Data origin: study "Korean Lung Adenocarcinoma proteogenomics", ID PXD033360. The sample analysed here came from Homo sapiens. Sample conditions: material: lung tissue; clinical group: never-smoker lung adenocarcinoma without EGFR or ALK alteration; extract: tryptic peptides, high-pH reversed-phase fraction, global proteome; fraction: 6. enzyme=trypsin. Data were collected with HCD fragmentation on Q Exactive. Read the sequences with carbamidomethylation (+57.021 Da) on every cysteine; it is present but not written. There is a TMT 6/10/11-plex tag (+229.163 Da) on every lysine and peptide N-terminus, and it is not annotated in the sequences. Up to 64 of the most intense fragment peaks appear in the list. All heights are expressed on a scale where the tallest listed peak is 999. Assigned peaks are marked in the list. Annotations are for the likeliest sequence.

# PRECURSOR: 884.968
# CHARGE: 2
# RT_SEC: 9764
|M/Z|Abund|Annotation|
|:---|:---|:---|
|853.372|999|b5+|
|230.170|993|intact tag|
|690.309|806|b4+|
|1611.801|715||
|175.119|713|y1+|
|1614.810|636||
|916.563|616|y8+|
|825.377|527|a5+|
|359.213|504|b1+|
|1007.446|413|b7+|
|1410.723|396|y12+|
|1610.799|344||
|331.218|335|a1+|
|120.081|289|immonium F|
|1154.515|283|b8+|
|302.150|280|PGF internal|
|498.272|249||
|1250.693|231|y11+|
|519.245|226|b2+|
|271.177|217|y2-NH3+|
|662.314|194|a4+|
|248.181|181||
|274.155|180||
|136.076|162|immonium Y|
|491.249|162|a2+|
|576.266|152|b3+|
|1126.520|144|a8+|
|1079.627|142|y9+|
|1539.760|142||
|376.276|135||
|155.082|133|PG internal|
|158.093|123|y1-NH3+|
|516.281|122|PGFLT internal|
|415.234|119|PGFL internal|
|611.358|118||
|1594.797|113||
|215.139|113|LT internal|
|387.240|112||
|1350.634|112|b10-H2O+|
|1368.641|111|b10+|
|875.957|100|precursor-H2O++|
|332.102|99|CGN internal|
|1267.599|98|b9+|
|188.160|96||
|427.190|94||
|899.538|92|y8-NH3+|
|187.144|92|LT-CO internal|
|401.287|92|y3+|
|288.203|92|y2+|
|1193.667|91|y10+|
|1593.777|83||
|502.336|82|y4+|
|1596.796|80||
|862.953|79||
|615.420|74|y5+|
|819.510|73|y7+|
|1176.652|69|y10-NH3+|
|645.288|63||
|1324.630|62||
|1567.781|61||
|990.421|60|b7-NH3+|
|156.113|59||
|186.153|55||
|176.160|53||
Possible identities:
1) ECGNYPGFLTILR (near certain)
PTMs: only the fixed ones; Calculated mass: 1767.9181 Da; Matched intensity: 74%; Bond coverage: 12 of 12; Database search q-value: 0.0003; Protein: THO complex subunit 2 (THOC2, Q8NI27); Organism: Homo sapiens; Neutral mass: 1767.921 Da; Residues whose order the peaks leave open: none